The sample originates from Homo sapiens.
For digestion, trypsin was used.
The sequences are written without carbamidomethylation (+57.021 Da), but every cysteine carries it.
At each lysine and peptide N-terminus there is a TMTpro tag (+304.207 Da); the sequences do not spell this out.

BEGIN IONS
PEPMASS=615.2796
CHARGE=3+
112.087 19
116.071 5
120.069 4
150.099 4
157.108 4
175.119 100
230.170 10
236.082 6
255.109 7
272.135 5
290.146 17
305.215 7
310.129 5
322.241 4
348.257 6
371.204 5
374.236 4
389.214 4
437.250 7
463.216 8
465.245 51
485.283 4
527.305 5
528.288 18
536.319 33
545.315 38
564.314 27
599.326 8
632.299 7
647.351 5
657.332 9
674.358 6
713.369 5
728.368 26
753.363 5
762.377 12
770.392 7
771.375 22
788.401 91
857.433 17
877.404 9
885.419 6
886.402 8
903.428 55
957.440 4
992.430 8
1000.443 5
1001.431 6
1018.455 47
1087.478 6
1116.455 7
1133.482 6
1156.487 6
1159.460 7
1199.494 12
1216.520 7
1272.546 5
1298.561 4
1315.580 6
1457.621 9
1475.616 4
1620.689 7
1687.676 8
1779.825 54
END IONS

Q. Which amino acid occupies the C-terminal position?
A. That is arginine (R).

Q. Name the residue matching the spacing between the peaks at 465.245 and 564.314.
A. Subtraction gives 99.069, which matches the residue mass of valine (V) (99.068).

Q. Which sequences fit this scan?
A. CVM[+15.9949]DDDNEVRDR
Assignment confidence: secure, 99%
Competing matches: none in contention

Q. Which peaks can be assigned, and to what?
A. 112.087: immonium R-NH3; 157.108: y1-H2O; 175.119: y1; 272.135: y2-H2O; 290.146: y2; 305.215: whole tag; 371.204: internal VRD; 437.250: a1; 465.245: b1; 527.305: y4-H2O; 528.288: y4-NH3; 536.319: a2; 545.315: y4; 564.314: b2; 647.351: b3-CH4SO; 657.332: y5-NH3; 674.358: y5; 762.377: b4-CH4SO; 770.392: y6-H2O; 771.375: y6-NH3; 788.401: y6; 877.404: b5-CH4SO; 885.419: y7-H2O; 886.402: y7-NH3; 903.428: y7; 992.430: b6-CH4SO; 1000.443: y8-H2O; 1001.431: y8-NH3; 1018.455: y8; 1116.455: y9-NH3; 1133.482: y9; 1216.520: y10-CH4SO; 1315.580: y11-CH4SO

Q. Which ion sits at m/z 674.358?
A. The peak at m/z 674.358 comes from y5, that is, the last 5 residues (EVRDR), charge 1+.

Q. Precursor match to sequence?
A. Theoretical m/z = 615.2793, thus error = +0.5 ppm.

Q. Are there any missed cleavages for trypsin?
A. The enzyme failed to cut after R10, giving a count of 1.